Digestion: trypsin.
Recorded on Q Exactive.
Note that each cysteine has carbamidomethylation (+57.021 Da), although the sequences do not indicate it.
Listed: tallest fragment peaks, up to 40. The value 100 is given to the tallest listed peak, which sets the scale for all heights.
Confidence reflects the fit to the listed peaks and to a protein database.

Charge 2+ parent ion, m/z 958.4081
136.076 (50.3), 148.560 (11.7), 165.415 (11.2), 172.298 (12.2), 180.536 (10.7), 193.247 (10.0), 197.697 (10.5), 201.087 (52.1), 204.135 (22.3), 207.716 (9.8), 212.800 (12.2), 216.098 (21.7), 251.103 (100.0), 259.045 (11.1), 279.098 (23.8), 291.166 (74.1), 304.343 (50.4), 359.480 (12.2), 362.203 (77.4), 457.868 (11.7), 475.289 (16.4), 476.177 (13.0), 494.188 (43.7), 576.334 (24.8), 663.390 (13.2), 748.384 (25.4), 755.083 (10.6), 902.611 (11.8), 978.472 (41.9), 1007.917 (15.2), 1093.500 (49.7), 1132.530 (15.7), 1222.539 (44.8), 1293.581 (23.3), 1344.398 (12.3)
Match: DYSGAEAEDTEGDTLASGK, 0.99
Bond coverage: 12 of 18
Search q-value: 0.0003
Precursor neutral mass: 1914.802 Da
Cleavage: one end was not made by the enzyme
Peak identities: 136.076 imm. Y, 201.087 internal AE, 204.135 y(2), 216.098 internal SGA, 251.103 a(2), 279.098 b(2), 291.166 y(3), 362.203 y(4), 475.289 y(5), 476.177 b(5)-H2O, 494.188 b(5), 576.334 y(6), 748.384 y(8), 978.472 y(10), 1093.500 y(11), 1222.539 y(12), 1293.581 y(13)